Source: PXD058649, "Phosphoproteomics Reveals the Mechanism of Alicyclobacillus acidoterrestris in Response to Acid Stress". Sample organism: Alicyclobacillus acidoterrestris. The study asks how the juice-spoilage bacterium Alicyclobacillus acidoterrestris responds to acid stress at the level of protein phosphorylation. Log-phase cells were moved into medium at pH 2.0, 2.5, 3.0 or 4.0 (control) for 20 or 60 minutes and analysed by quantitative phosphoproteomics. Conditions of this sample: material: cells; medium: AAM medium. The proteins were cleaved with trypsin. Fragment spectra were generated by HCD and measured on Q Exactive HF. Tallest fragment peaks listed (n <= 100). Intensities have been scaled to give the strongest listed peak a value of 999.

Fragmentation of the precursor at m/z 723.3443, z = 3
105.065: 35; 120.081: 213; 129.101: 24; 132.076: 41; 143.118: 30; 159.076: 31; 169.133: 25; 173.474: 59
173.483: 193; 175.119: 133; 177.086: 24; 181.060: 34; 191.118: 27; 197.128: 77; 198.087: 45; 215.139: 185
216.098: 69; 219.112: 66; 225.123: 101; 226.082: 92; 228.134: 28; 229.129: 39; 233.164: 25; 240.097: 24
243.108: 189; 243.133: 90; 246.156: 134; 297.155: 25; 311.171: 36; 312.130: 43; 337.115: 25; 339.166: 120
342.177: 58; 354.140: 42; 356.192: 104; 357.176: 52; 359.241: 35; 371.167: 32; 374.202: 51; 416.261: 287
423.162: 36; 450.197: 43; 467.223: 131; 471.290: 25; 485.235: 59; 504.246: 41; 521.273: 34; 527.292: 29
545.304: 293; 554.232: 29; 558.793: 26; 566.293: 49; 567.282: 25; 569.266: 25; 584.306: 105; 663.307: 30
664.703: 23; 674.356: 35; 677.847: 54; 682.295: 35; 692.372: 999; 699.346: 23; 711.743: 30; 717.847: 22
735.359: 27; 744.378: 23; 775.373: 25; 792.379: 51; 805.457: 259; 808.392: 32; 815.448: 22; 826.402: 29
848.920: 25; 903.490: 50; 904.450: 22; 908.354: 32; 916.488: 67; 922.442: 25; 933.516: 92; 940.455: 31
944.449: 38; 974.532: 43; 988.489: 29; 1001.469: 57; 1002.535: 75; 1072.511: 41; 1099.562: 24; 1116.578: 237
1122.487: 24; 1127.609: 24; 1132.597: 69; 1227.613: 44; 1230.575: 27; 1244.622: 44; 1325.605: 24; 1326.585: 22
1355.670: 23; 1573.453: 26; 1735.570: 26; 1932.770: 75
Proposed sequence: ELNQVNQQNS[+79.9663]QIFEGIAR
Probability: 99%
Mods: phosphorylation on S10 | Molecular formula: C88H143N28O34P | Monoisotopic mass: 2167.0059 Da | Mass error: +2.4 ppm | Intensity explained: 63% | Backbone bonds with an ion: 13 of 17 | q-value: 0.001 | Organism: Alicyclobacillus acidoterrestris | Precursor neutral mass: 2167.011 Da
What each peak is: 120.08 -> immonium F; 175.12 -> y1; 215.14 -> a2; 225.12 -> b2-18; 228.13 -> LN internal; 229.13 -> y2-17; 243.11 -> NQ internal; 243.13 -> b2; 246.16 -> y2; 339.17 -> b3-18; 342.18 -> NQV internal; 356.19 -> LNQ internal; 357.18 -> b3; 359.24 -> y3; 371.17 -> NQQ internal; 416.26 -> y4; 467.22 -> b4-18; 485.24 -> b4; 527.29 -> y5-18; 545.30 -> y5; 558.79 -> y10-98^2+; 566.29 -> b5-18; 567.28 -> b5-17; 584.31 -> b5; 674.36 -> y6-18; 692.37 -> y6; 805.46 -> y7; 808.39 -> b7-18; 826.40 -> b7; 916.49 -> y8-17; 933.52 -> y8; 1002.54 -> y9-98; 1116.58 -> y10-98